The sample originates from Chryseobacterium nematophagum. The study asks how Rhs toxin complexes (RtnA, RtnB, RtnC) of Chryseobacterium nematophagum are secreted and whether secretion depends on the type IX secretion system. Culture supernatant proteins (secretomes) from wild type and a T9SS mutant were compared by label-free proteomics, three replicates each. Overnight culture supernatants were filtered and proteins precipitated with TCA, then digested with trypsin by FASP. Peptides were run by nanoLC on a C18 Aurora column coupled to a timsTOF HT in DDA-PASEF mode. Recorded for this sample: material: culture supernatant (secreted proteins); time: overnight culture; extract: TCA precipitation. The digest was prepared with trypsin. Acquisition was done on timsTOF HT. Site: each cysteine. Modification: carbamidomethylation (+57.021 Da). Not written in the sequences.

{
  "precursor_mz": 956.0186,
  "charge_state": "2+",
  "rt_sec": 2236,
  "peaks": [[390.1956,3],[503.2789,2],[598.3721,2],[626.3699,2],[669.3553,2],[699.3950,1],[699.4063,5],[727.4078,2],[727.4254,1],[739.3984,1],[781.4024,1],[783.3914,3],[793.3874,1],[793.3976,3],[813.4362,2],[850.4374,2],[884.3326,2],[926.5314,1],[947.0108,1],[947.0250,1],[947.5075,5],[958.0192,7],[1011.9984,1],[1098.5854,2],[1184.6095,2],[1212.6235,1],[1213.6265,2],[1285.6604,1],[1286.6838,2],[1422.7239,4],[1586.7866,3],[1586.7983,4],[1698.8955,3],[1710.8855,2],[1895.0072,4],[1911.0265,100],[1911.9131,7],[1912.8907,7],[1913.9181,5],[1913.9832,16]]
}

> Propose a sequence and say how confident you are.
IVIYHTEEINPVINEK
Confidence in the match: 99%

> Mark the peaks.
390.1956 = y3+, 503.2789 = y4+, 598.3721 = a5+, 626.3699 = b5+, 699.4063 = y6+, 727.4078 = b6+, 793.3976 = y13++, 813.4362 = y7+, 926.5314 = y8+, 947.0108 = p-H2O++, 947.5075 = p-NH3++, 1098.5854 = b9+, 1184.6095 = y10+, 1212.6235 = b10+, 1213.6265 = b10+ M+1, 1285.6604 = y11+, 1422.7239 = y12+, 1698.8955 = y14+, 1911.0265 = p+

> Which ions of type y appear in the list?
y3, y4, y6, y7, y8, y10, y11, y12, y13 and y14.

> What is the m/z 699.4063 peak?
The peak at m/z 699.4063 is assigned to y6+, which represents the last 6 residues (PVINEK), charge 1+.